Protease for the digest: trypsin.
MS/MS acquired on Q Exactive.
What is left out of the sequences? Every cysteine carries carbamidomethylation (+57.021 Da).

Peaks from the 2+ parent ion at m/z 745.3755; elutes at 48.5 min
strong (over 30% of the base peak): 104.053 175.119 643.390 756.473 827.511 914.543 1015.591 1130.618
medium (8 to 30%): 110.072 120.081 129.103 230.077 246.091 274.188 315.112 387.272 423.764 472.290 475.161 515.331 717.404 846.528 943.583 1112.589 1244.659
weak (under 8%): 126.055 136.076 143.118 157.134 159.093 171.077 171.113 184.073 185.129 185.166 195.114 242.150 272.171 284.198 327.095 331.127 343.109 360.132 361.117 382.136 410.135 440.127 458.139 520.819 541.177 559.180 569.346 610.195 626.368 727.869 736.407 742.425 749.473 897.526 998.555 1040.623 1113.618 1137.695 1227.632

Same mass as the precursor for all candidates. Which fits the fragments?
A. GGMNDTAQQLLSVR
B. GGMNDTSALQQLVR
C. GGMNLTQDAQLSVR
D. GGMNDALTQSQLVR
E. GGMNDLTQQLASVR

Selected: B, GGMNDTSALQQLVR. b and y ions matched: 9 for A, 14 for B, 6 for C, 10 for D and 8 for E.

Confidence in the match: secure, 99%
Peak assignments: immonium M at 104.053 | AL-CO internal at 157.134 | y1 at 175.119 | AL internal at 185.129 | ND internal at 230.077 | LQ internal at 242.150 | b3 at 246.091 | y2 at 274.188 | NDT internal at 331.127 | b4-NH3 at 343.109 | b4 at 360.132 | MND internal at 361.117 | y3 at 387.272 | b5-NH3 at 458.139 | b5 at 475.161 | y4 at 515.331 | b6-NH3 at 559.180 | y5-NH3 at 626.368 | y5 at 643.390 | y6 at 756.473 | y7 at 827.511 | y8 at 914.543 | y9 at 1015.591 | y10 at 1130.618 | y11-NH3 at 1227.632 | y11 at 1244.659